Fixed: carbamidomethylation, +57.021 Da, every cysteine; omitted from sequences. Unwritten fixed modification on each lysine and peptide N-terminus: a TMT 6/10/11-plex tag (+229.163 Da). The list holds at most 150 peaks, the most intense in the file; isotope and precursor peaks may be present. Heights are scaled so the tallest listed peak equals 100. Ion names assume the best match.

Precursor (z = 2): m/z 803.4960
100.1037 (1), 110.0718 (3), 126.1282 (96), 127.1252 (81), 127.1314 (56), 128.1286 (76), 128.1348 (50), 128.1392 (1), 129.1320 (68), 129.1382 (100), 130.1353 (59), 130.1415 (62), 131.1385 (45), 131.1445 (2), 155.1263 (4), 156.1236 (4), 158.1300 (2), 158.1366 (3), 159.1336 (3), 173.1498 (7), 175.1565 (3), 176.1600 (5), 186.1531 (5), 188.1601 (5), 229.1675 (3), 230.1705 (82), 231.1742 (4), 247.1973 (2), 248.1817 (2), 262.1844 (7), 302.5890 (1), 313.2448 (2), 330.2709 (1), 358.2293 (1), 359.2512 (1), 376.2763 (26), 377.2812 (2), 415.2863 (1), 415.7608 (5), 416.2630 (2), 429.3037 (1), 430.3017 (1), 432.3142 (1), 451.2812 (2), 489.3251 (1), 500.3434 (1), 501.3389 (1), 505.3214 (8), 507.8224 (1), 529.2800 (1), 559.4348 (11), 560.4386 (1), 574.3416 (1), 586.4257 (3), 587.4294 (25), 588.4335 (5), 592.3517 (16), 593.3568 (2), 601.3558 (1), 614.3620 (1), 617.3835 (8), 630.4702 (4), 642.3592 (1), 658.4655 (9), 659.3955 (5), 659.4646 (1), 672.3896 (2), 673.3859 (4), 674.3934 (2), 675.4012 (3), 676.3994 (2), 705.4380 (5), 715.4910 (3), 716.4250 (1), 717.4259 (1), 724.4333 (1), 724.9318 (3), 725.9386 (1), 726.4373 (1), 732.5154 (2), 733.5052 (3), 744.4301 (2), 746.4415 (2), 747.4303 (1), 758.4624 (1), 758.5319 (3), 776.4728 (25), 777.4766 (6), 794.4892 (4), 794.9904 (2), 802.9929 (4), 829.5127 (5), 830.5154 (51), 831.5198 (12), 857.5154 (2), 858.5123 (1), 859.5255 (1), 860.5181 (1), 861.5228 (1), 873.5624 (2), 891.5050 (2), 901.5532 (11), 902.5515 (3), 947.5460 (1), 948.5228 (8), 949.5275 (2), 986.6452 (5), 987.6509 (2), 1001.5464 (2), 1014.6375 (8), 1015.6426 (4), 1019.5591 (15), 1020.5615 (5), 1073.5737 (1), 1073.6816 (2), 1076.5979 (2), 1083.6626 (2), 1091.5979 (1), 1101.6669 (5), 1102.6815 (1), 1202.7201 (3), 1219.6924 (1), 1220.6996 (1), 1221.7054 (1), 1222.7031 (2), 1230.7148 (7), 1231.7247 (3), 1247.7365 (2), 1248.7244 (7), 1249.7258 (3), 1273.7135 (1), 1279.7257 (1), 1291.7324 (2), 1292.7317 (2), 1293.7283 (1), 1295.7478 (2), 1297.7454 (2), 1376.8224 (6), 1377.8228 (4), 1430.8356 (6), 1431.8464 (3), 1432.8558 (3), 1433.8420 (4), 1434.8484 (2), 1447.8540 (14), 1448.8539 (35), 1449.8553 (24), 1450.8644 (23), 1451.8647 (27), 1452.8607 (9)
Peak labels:
376.2763  y1
505.3214  y2
592.3517  y3
705.4380  y4
776.4728  y5
891.5050  y6
948.5228  y7
1019.5591  y8
587.4294  b1
658.4655  b2
715.4910  b3
830.5154  b4
415.7608  b4^2
901.5532  b5
451.2812  b5^2
1014.6375  b6
507.8224  b6^2
1101.6669  b7
1230.7148  b8
359.2512  y1-NH3
574.3416  y3-H2O
758.4624  y5-H2O
1001.5464  y8-H2O
1083.6626  b7-H2O
559.4348  a1
630.4702  a2
873.5624  a5
986.6452  a6
1073.6816  a7
1202.7201  a8
794.4892  parent-H2O^2
230.1705  tag ion
126.1282  tag reporter
127.1252  tag reporter
127.1314  tag reporter
128.1286  tag reporter
128.1348  tag reporter
128.1392  tag reporter
129.1320  tag reporter
129.1382  tag reporter
130.1353  tag reporter
130.1415  tag reporter
131.1385  tag reporter
131.1445  tag reporter
231.1742  tag ion isotope
377.2812  y1 isotope
416.2630  b4^2 isotope
560.4386  a1 isotope
588.4335  b1 isotope
593.3568  y3 isotope
659.4646  b2 isotope
777.4766  y5 isotope
794.9904  parent-H2O^2 isotope
831.5198  b4 isotope
902.5515  b5 isotope
949.5275  y7 isotope
987.6509  a6 isotope
1015.6426  b6 isotope
1020.5615  y8 isotope
1231.7247  b8 isotope
Likeliest peptide: KAGDALSEK (99%)
Molecular formula: C62[13C]12H127N14[15N]3O21
Calculated monoisotopic mass: 1604.9706 Da
Precursor neutral mass: 1604.977 Da
Stretches of unproven order: none

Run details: The sample analysed here came from Mus musculus. Sample details: material: skeletal muscle. Enzyme used for proteolysis: trypsin. Instrument: Q Exactive HF.